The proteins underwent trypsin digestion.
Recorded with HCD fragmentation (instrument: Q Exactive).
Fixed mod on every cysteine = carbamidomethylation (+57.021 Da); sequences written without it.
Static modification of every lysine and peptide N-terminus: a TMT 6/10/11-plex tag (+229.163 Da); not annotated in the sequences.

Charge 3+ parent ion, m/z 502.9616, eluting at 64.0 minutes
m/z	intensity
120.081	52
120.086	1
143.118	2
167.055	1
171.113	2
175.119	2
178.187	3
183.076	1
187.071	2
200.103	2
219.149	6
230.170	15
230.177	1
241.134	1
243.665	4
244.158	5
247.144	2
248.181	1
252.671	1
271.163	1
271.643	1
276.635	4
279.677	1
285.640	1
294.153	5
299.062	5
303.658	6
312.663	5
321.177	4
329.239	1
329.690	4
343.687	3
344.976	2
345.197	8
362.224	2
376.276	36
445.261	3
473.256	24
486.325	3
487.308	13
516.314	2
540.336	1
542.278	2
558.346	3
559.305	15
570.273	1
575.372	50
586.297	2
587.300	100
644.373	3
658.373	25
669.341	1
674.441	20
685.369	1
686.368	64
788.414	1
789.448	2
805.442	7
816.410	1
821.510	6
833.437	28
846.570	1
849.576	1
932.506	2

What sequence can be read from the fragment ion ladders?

With m/z 502.9616 and charge 3+, the precursor has a neutral mass of 1505.863 Da.

For the y series, read from the C-terminus and start from water plus a proton (19.018):
y1 376.276: +357.258 = K(+229.16)
y3 575.372: +199.096 = possibly A + Q
y4 674.441: +99.069 = V
y5 821.510: +147.069 = F
The gap from the last y ion to the whole peptide (MH+) is 685.36, which corresponds to a gap (residues unknown)

The b-ion series, read from the N-terminus, with a start of 1.007 (one proton):
b1 345.197: +344.190 = D with the terminal +229.16
b2 473.256: +128.059 = Q
b3 587.300: +114.044 = N
b4 686.368: +99.068 = V
b5 833.437: +147.069 = F
b6 932.506: +99.069 = V
From the last b ion to the whole peptide (MH+ - H2O): 556.35 = a gap (residues unknown)

From these steps alone: DQNVFV{199.096}K.

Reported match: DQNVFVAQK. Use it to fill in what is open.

199.096: AQ, 199.096 by calculation
Peptide mass: 1505.861 Da (calculated).

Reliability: 0.99
Annotated peaks: 120.081 -> imm F, 143.118 -> int VA-CO, 171.113 -> int VA, 200.103 -> int AQ, 219.149 -> int VF-CO, 230.170 -> intact tag, 244.158 -> y2-NH3++, 247.144 -> int VF, 252.671 -> y2++, 279.677 -> y3-NH3++, 345.197 -> b1, 376.276 -> y1, 445.261 -> a2, 473.256 -> b2, 486.325 -> y2-H2O, 487.308 -> y2-NH3, 558.346 -> y3-NH3, 559.305 -> a3, 570.273 -> b3-NH3, 575.372 -> y3, 587.300 -> b3, 658.373 -> a4, 669.341 -> b4-NH3, 674.441 -> y4, 686.368 -> b4, 805.442 -> a5, 816.410 -> b5-NH3, 821.510 -> y5, 833.437 -> b5, 932.506 -> b6